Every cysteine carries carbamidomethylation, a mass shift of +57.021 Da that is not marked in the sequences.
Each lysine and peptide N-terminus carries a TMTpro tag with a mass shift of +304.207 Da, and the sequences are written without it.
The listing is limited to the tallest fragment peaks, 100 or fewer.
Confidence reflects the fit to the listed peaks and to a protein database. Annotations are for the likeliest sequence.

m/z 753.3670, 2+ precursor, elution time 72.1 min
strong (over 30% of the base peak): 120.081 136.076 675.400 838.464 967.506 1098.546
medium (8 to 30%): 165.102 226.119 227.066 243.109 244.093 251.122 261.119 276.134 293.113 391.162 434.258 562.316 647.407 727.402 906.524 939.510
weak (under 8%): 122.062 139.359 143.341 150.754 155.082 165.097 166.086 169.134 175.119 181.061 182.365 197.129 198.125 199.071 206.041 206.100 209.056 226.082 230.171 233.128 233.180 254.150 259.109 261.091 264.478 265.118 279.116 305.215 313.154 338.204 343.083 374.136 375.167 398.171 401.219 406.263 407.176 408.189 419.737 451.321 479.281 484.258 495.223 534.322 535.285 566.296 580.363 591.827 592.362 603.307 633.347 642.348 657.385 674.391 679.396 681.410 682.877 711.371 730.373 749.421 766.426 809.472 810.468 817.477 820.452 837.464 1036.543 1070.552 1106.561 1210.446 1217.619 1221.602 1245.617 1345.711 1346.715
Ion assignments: 261.119 -> y2 | 408.189 -> y3 | 434.258 -> b1 | 562.316 -> b2 | 675.400 -> b3 | 838.464 -> b4 | 967.506 -> b5 | 1098.546 -> b6 | 1245.617 -> b7 | 243.109 -> y2-H2O | 244.093 -> y2-NH3 | 391.162 -> y3-NH3 | 657.385 -> b3-H2O | 820.452 -> b4-H2O | 406.263 -> a1 | 534.322 -> a2 | 647.407 -> a3 | 810.468 -> a4 | 939.510 -> a5 | 1070.552 -> a6 | 1217.619 -> a7 | 251.122 -> internal MF-CO | 261.091 -> internal EM | 265.118 -> internal YE-CO | 276.134 -> internal FQ | 279.116 -> internal MF | 293.113 -> internal YE | 407.176 -> internal MFQ | 120.081 -> imm F | 136.076 -> imm Y | 305.215 -> intact tag
Proposed peptide: EQLYEMFQN
Reliability: very high, 99%
Close rivals: none
Modified residues: only the fixed ones; Molecular formula: C61[13C]7H101N13[15N]2O21S; Share of listed intensity explained: 72%; Bond coverage: 7 of 8; Source protein: Calcium-dependent secretion activator 1 (Cadps, Q80TJ1); Residues: 269-277; Taxon: Mus musculus; Specificity: one end was not made by the enzyme; Order taken from the database: Q8-N9

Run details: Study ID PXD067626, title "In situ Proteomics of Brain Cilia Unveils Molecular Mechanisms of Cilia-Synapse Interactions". The sample analysed here came from Mus musculus. Recorded for this sample: extract: streptavidin-enriched biotinylated proteins; fraction: fraction 5. Digestion of the proteins employed trypsin. Frag. method: HCD.